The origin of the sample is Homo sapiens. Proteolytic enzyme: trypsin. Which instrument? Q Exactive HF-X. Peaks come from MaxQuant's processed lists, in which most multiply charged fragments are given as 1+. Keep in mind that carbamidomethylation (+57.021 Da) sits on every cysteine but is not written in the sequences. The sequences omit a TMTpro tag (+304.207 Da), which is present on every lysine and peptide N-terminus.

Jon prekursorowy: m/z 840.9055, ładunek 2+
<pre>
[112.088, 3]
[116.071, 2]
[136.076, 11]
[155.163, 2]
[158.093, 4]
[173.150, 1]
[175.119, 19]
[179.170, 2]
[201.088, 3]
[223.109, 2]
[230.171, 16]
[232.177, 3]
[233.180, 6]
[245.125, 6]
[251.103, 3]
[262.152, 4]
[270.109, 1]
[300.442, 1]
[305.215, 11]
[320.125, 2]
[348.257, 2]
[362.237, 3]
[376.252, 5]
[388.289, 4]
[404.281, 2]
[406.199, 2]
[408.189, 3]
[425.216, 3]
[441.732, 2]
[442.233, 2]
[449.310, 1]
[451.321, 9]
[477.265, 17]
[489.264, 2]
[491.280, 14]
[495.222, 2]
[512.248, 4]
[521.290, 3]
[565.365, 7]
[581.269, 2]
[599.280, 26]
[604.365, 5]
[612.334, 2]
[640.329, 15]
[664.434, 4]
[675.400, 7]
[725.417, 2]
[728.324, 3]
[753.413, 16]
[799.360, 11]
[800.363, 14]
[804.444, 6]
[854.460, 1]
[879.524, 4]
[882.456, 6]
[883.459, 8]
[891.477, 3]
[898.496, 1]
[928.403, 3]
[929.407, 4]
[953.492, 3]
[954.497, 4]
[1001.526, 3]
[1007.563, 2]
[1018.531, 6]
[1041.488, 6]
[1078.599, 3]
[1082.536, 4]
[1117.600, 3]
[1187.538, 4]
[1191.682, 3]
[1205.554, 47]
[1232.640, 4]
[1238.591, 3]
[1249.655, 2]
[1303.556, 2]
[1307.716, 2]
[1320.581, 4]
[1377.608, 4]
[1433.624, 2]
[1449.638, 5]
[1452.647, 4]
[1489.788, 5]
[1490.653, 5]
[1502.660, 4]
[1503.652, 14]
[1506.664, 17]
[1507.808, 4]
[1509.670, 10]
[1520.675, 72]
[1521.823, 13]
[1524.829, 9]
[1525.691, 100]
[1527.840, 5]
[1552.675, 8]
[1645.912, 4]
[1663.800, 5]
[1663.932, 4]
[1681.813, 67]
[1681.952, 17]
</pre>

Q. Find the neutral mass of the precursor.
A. Multiplying (m/z − 1.00728) by 2 gives a neutral mass of 1679.796 Da.

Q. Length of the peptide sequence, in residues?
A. Peptide length = 12 residues.

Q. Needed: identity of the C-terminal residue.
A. R, that is, arginine.

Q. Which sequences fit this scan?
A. GDYIEAESSYSR
Confidence: near certain, 99%
Also possible: nothing close

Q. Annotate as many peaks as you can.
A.
* 599.280 = y5
* 175.119 = y1
* 477.265 = b2
* 753.413 = b4
* 640.329 = b3
* 305.215 = intact tag
* 799.360 = y7
* 136.076 = immonium Y
* 882.456 = b5
* 245.125 = y2-NH3
* 1041.488 = y9
* 1082.536 = b7
* 158.093 = y1-NH3
* 512.248 = y4
* 262.152 = y2
* 728.324 = y6
* 362.237 = b1
* 408.189 = y3-NH3
* 425.216 = y3
* 112.088 = immonium R-NH3
* 953.492 = b6
* 928.403 = y8
* 1238.591 = b9-H2O
* 725.417 = a4
* 581.269 = y5-H2O
* 612.334 = a3
* 406.199 = internal YIE
* 495.222 = y4-NH3
* 854.460 = a5

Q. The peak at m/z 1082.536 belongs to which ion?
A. The signal at m/z 1082.536 is annotated b7: the first 7 residues (GDYIEAE), charge 1+.

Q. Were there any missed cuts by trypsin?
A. Missed cleavages: none.

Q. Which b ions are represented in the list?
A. b1, b2, b3, b4, b5, b6 and b7.

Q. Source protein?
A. Tetratricopeptide repeat protein 1 (TTC1, Q99614), residues 130 to 141.